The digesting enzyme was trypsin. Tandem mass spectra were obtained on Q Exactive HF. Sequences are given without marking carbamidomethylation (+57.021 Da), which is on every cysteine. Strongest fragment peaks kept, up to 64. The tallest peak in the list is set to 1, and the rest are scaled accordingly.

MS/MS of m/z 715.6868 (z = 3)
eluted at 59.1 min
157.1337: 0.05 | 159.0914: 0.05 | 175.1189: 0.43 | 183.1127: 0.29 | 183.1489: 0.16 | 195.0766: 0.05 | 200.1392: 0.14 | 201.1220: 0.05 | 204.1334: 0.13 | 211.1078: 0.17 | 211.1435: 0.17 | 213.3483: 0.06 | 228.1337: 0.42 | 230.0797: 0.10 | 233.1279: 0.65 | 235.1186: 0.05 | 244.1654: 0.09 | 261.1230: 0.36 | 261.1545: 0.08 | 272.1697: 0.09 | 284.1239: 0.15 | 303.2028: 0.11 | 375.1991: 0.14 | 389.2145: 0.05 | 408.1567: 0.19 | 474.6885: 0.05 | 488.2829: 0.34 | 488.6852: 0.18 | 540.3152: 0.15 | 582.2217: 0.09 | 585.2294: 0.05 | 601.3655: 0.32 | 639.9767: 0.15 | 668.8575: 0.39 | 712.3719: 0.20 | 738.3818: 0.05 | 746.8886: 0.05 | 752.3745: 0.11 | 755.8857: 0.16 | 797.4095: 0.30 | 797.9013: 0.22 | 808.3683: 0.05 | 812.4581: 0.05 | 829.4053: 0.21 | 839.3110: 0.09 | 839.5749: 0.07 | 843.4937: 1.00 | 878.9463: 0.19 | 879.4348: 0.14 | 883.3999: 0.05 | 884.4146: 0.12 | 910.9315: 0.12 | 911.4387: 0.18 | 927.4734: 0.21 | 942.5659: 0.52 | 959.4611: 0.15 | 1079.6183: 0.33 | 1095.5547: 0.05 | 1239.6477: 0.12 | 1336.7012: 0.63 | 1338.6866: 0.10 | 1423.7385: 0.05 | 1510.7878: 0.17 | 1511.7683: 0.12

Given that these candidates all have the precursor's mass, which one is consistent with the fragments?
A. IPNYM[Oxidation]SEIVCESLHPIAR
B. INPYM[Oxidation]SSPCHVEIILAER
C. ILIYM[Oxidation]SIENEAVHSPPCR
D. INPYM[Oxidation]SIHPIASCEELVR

Option B. Ion matches (b and y): 8 for A, 18 for B, 1 for C and 9 for D.

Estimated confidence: 99%
What each peak is:
175.1189  y1
375.1991  y3
488.2829  y4
601.3655  y5
843.4937  y7
942.5659  y8
1079.6183  y9
540.3152  y9^2
1239.6477  y10
1336.7012  y11
668.8575  y11^2
1423.7385  y12
712.3719  y12^2
1510.7878  y13
755.8857  y13^2
910.9315  y15^2
959.4611  y16^2
639.9767  y16^3
228.1337  b2
746.8886  y13-H2O^2
211.1078  b2-NH3
200.1392  a2
233.1279  int(PY-CO)
261.1230  int(PY)
408.1567  int(PYM[Oxidation])
582.2217  int(PYM[Oxidation]SS)
911.4387  y15^2 M+1